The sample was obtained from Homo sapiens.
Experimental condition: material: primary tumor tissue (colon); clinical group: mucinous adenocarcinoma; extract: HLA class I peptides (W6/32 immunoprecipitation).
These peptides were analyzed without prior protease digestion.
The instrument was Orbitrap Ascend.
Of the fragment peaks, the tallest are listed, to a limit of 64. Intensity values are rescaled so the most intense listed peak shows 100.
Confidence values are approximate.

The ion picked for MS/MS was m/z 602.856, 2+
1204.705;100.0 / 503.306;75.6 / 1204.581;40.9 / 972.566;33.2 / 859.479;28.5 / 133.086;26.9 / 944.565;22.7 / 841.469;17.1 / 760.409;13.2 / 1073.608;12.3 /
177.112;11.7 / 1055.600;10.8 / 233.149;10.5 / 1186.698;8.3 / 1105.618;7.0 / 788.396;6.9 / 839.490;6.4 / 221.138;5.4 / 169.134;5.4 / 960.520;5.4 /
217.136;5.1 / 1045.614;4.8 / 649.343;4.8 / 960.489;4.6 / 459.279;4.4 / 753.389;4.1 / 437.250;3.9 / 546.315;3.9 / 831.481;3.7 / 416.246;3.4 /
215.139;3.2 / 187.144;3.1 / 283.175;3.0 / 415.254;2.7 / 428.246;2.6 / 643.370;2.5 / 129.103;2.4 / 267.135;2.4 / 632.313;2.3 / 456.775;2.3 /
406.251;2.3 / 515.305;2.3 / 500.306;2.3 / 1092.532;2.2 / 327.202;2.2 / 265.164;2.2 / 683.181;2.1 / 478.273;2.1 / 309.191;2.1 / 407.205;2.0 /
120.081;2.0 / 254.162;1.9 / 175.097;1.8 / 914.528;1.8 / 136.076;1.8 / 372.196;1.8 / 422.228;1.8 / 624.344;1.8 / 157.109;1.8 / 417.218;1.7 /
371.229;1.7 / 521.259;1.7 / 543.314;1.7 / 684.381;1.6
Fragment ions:
233.149 y2 +TL
254.162 b2 +RP
417.218 b3 +Y
632.313 b5 +TN
760.409 b6 +K
859.479 b7 +V
972.566 b8 +I
1073.608 b9 +T
215.139 y2-H2O
372.196 b6-NH3 2+
841.469 b7-H2O
478.273 b8-NH3 2+
1055.600 b9-H2O
831.481 a7
944.565 a8
1045.614 a9
1204.705 p
136.076 imm Y
First choice: RPYTNKVITL, near certain, 99%
Modified residues: none
Elemental formula: C55H93N15O15
Calculated mass: 1203.6976 Da
Explained intensity: 48%
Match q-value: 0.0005
Order taken from the database: R1-P2, T4-N5